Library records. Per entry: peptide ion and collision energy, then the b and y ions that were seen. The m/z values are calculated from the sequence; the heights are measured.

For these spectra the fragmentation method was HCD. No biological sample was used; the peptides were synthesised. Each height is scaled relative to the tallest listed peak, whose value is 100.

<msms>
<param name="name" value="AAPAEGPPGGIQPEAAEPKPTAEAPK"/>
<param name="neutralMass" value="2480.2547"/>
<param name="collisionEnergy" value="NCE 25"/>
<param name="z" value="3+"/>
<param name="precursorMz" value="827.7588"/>
<mz>143.081 147.113 240.134 244.166 311.171 315.203 440.214 469.769 497.235 594.288 605.327 691.341 713.383 718.375 782.404 838.946 867.457 895.968 918.468 938.531 944.494 983.997 993.021 1021.531 1046.526 1067.573 1086.053 1121.571 1138.610 1170.098 1272.622 1435.743</mz>
<intensity>2.6 1.7 12.4 10.7 10.6 5.3 23.5 6.2 27.4 3.3 2.3 0.8 6.4 9.7 5.3 3.2 4.9 6.7 1.9 11.3 25.2 1.1 100.0 75.5 1.6 1.6 18.7 6.8 1.2 2.9 1.3 6.4</intensity>
<ann>"b2+" "y1+" "b3+" "y2+" "b4+" "y3+" "b5+" "y9++" "b6+" "b7+" "y12++" "b8+" "y7+" "y14++" "y15++" "y16++" "y17++" "y18++" "b11+" "y9+" "y19++" "b21++" "y20++" "y21++" "b12+" "y10+" "y22++" "y23++" "y11+" "y24++" "b14+" "y14+"</ann>
</msms>

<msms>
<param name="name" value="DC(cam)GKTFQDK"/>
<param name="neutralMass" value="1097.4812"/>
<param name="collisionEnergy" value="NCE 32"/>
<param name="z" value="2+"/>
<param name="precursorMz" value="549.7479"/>
<mz>147.113 262.140 276.065 412.219 461.181 492.234 537.267 638.314 823.431</mz>
<intensity>52.9 38.9 16.3 12.9 10.9 100.0 11.8 46.8 90.9</intensity>
<ann>"y1+" "y2+" "b2+" "y7++" "b4+" "y8++" "y4+" "y5+" "y7+"</ann>
</msms>

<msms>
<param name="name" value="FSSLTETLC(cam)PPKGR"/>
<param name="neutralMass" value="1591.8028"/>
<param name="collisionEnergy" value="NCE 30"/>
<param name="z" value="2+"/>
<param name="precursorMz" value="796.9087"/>
<mz>175.119 232.140 235.108 322.140 457.288 536.271 554.341 579.800 636.342 679.858 714.372 723.375 827.456 928.503 1057.546 1158.594 1358.710</mz>
<intensity>29.9 8.1 5.5 9.1 6.9 5.4 100.0 5.8 5.8 10.5 77.3 7.8 30.0 56.7 40.1 68.4 9.4</intensity>
<ann>"y1+" "y2+" "b2+" "b3+" "y4+" "b5+" "y5+" "y10++" "y11++" "y12++" "y6+" "y13++" "y7+" "y8+" "y9+" "y10+" "y12+"</ann>
</msms>

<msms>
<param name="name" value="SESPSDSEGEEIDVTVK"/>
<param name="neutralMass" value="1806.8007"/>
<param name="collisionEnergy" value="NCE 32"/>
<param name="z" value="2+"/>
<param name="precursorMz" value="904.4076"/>
<mz>147.113 217.082 246.181 304.114 347.229 401.167 446.297 488.199 561.324 603.226 674.408 690.258 752.854 796.370 803.451 819.300 932.494 989.515 1118.558 1134.407 1205.590 1320.617 1362.518 1407.649 1504.701 1591.733</mz>
<intensity>19.8 43.4 16.0 17.3 38.6 1.7 29.9 5.9 30.6 6.4 16.1 2.1 100.0 26.6 24.0 3.1 9.9 73.5 25.3 1.6 41.6 27.3 2.1 38.2 24.0 5.2</intensity>
<ann>"y1+" "b2+" "y2+" "b3+" "y3+" "b4+" "y4+" "b5+" "y5+" "b6+" "y6+" "b7+" "y14++" "y15++" "y7+" "b8+" "y8+" "y9+" "y10+" "b11+" "y11+" "y12+" "b13+" "y13+" "y14+" "y15+"</ann>
</msms>

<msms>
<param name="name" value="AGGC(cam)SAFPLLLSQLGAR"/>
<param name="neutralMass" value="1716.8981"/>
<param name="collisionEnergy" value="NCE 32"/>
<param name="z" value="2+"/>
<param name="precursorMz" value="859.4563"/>
<mz>129.066 175.119 186.087 246.156 303.178 346.118 416.262 433.150 504.187 534.332 544.320 607.866 631.352 651.255 744.436 748.308 857.520 861.392 970.604 974.476 1067.657 1087.560 1214.726 1285.763 1372.795</mz>
<intensity>0.6 1.8 0.9 0.6 3.2 4.3 2.1 2.2 4.9 1.5 1.7 1.5 10.7 3.4 10.3 0.2 7.2 0.8 3.9 0.7 100.0 0.5 25.9 8.2 8.3</intensity>
<ann>"b2+" "y1+" "b3+" "y2+" "y3+" "b4+" "y4+" "b5+" "b6+" "y10++" "y5+" "y11++" "y6+" "b7+" "y7+" "b8+" "y8+" "b9+" "y9+" "b10+" "y10+" "b11+" "y11+" "y12+" "y13+"</ann>
</msms>

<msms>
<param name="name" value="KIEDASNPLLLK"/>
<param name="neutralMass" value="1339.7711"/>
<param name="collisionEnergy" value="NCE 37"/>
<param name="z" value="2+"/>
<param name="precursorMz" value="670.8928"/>
<mz>147.113 242.186 260.197 371.229 373.281 379.688 428.214 486.256 486.365 557.293 583.418 644.325 697.461 758.368 784.493 855.530 968.505 970.557 1081.589 1099.599 1194.673 1212.683</mz>
<intensity>40.0 18.3 43.4 7.9 22.8 2.7 9.2 7.5 3.0 6.8 49.5 6.2 6.6 100.0 8.0 11.0 21.4 14.7 15.1 31.5 1.4 12.2</intensity>
<ann>"y1+" "b2+" "y2+" "b3+" "y3+" "b7++" "b8++" "b4+" "y4+" "b5+" "y5+" "b6+" "y6+" "b7+" "y7+" "y8+" "b9+" "y9+" "b10+" "y10+" "b11+" "y11+"</ann>
</msms>

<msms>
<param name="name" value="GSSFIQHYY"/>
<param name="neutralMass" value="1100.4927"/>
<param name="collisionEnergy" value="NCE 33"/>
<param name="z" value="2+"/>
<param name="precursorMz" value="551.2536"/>
<mz>145.061 182.081 345.145 482.203 610.262 723.346 870.414 957.446</mz>
<intensity>3.0 100.0 6.0 13.5 6.4 8.2 1.9 3.0</intensity>
<ann>"b2+" "y1+" "y2+" "y3+" "y4+" "y5+" "y6+" "y7+"</ann>
</msms>

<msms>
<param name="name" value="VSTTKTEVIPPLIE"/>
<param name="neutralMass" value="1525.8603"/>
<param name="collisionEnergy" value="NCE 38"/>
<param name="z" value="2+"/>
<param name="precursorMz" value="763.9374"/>
<mz>148.060 187.108 261.145 288.155 374.229 389.203 423.732 471.281 480.274 517.298 528.800 568.334 577.327 618.346 681.418 747.388 846.457 959.541 1056.594 1153.646 1266.730</mz>
<intensity>11.3 4.3 37.3 0.7 1.6 3.5 1.6 22.7 1.9 6.0 4.5 100.0 1.0 5.3 0.4 11.9 18.1 21.5 1.1 2.4 2.8</intensity>
<ann>"y1+" "b2+" "y2+" "b3+" "y3+" "b4+" "b8++" "y4+" "b9++" "b5+" "b10++" "y5+" "b11++" "b6+" "y6+" "b7+" "b8+" "b9+" "b10+" "b11+" "b12+"</ann>
</msms>

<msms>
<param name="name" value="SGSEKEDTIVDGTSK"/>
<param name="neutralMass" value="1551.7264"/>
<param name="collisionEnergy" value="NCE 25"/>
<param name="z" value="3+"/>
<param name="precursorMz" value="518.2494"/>
<mz>145.061 147.113 234.145 254.124 303.658 360.200 392.214 410.724 417.677 474.219 489.230 507.241 523.754 581.267 596.806 606.309 618.273 704.844 719.393 733.354 820.441 834.348 947.432</mz>
<intensity>5.6 2.0 1.9 1.1 17.5 5.9 15.7 1.4 11.4 7.3 3.3 55.0 2.8 1.4 1.8 100.0 1.9 16.6 9.4 7.8 2.0 50.5 23.1</intensity>
<ann>"b2+" "y1+" "y2+" "y5++" "y6++" "y7++" "y4+" "y8++" "b8++" "b9++" "b5+" "y5+" "b10++" "b11++" "y11++" "y6+" "b6+" "y13++" "y7+" "y14++" "y8+" "b8+" "b9+"</ann>
</msms>

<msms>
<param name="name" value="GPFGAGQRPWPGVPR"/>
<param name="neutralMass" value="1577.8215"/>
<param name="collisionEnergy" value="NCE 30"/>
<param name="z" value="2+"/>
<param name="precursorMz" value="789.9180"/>
<mz>155.081 175.119 272.172 430.208 525.314 604.802 615.289 639.347 654.336 771.390 808.446 1054.522 1307.664</mz>
<intensity>24.5 33.6 63.5 8.9 42.2 6.4 7.7 8.3 26.1 78.6 100.0 22.4 74.3</intensity>
<ann>"b2+" "y1+" "y2+" "b5+" "y5+" "b12++" "b7+" "y12++" "b13++" "b8+" "y7+" "b10+" "b13+"</ann>
</msms>

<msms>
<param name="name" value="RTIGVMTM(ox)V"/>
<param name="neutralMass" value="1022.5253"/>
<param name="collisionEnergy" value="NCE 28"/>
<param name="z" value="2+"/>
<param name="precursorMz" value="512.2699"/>
<mz>118.086 265.122 366.169 380.213 428.262 453.730 497.210 527.330 658.370 759.418 906.454</mz>
<intensity>14.1 55.6 37.0 11.1 9.2 11.2 13.1 84.7 100.0 74.5 41.9</intensity>
<ann>"y1+" "y2+" "y3+" "b7++" "b4+" "b8++" "y4+" "b5+" "b6+" "b7+" "b8+"</ann>
</msms>

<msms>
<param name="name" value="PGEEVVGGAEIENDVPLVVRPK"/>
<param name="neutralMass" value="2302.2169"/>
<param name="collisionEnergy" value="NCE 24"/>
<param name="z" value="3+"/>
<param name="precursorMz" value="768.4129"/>
<mz>147.113 155.081 244.166 284.124 400.267 404.774 413.167 454.308 499.335 512.235 568.843 598.404 611.304 633.364 668.325 711.488 725.346 754.428 796.384 808.540 818.457 846.968 896.502 907.609 925.426 946.036 1010.557 1030.537 1038.510 1075.079 1103.589 1136.679 1167.553 1265.721 1396.623 1495.691</mz>
<intensity>2.9 3.7 3.6 6.8 5.1 57.2 12.7 7.1 7.0 20.9 3.7 6.9 27.7 3.8 6.2 4.7 3.9 3.0 7.8 100.0 6.3 24.5 21.9 4.4 11.6 8.5 7.0 2.3 11.9 3.6 4.9 2.8 6.5 2.4 18.2 10.2</intensity>
<ann>"y1+" "b2+" "y2+" "b3+" "y3+" "y7++" "b4+" "y8++" "y4+" "b5+" "y10++" "y5+" "b6+" "y11++" "b7+" "y6+" "b8+" "y13++" "b9+" "y7+" "y15++" "y16++" "y17++" "y8+" "b10+" "y18++" "y19++" "b20++" "b11+" "y20++" "y21++" "y10+" "b12+" "y11+" "b14+" "b15+"</ann>
</msms>

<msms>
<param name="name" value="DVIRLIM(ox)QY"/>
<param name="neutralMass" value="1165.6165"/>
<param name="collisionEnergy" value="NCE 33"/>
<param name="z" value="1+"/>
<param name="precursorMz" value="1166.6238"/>
<mz>215.103 328.187 457.175 484.288 597.372 710.456 985.550 1051.597</mz>
<intensity>31.1 40.9 33.0 100.0 22.5 25.2 24.2 56.5</intensity>
<ann>"b2+" "b3+" "y3+" "b4+" "b5+" "b6+" "b8+" "y8+"</ann>
</msms>

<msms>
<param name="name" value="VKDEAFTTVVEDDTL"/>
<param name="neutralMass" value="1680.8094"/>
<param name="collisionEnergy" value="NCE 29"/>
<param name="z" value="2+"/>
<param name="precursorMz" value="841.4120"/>
<mz>132.102 228.171 233.150 343.198 348.177 446.724 472.240 496.258 543.277 545.793 592.246 610.314 667.827 690.346 691.314 725.341 775.865 790.383 791.393 891.431 892.441 991.509 1090.578 1139.547 1219.620 1334.647 1449.674 1550.722</mz>
<intensity>16.3 15.0 94.9 12.8 9.0 4.1 10.7 6.8 29.8 5.2 25.5 3.0 3.4 55.5 36.9 6.9 18.6 7.5 44.8 2.7 49.0 100.0 60.0 1.7 24.6 17.7 32.1 5.1</intensity>
<ann>"y1+" "b2+" "y2+" "b3+" "y3+" "b8++" "b4+" "b9++" "b5+" "b10++" "y5+" "b11++" "b12++" "b6+" "y6+" "b13++" "b14++" "y7+" "b7+" "y8+" "b8+" "b9+" "b10+" "y10+" "b11+" "b12+" "b13+" "b14+"</ann>
</msms>